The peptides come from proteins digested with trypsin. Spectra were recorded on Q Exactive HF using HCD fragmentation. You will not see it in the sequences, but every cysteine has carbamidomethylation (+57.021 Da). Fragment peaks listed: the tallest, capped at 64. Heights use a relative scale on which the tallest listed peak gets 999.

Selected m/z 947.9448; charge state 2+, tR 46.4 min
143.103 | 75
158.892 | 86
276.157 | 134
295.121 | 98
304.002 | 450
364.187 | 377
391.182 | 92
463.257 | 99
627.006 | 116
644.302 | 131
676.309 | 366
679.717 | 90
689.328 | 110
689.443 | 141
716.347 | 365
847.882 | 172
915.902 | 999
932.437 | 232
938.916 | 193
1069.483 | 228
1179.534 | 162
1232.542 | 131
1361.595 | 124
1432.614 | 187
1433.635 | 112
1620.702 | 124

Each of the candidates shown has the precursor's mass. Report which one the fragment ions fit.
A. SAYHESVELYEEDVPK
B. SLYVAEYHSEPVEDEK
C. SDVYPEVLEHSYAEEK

B

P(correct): 90%
Ion assignments:
276.157	y2
364.187	b3
391.182	y3
463.257	b4
716.347	y6
847.882	y14^2+
1069.483	y9
1179.534	b10
1232.542	y10
1361.595	y11
1432.614	y12